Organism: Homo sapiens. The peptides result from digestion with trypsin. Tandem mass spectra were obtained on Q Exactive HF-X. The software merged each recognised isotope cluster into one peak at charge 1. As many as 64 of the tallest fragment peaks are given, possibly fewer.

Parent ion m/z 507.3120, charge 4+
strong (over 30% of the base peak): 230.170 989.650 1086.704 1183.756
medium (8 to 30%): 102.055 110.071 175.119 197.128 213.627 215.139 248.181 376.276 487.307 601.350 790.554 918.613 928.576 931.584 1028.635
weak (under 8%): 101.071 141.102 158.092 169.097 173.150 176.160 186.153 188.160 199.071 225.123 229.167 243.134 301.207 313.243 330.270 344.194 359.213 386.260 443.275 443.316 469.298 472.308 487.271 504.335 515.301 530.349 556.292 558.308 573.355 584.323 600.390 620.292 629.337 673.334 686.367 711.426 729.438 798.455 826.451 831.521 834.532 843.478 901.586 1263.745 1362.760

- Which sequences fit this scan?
  EIEK[+229.1629]NPPAQGK[+229.1629]K[+229.1629] (0.99)

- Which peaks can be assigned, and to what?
  101.071 -> immonium Q, 102.055 -> a1, 141.102 -> PA-CO internal, 169.097 -> PA internal, 215.139 -> a2, 225.123 -> b2-H2O, 230.170 -> cleaved tag, 243.134 -> b2, 376.276 -> y1, 469.298 -> EK[+229.1629]-H2O internal, 472.308 -> K[+229.1629]N internal, 487.307 -> EK[+229.1629] internal, 600.390 -> IEK[+229.1629] internal, 601.350 -> EK[+229.1629]N internal, 711.426 -> b4-H2O, 729.438 -> b4, 790.554 -> y3, 826.451 -> b5-NH3, 843.478 -> b5, 901.586 -> y4-NH3, 918.613 -> y4, 989.650 -> y5, 1086.704 -> y6, 1183.756 -> y7

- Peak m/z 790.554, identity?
  Ion: y3. m/z: 790.554. Corresponds to the last 3 residues (GKK), charge 1+.

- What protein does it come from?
  RNA-binding protein 12 (RBM12, Q9NTZ6), residues 626 to 637.

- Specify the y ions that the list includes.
  y1, y3, y4, y5, y6 and y7.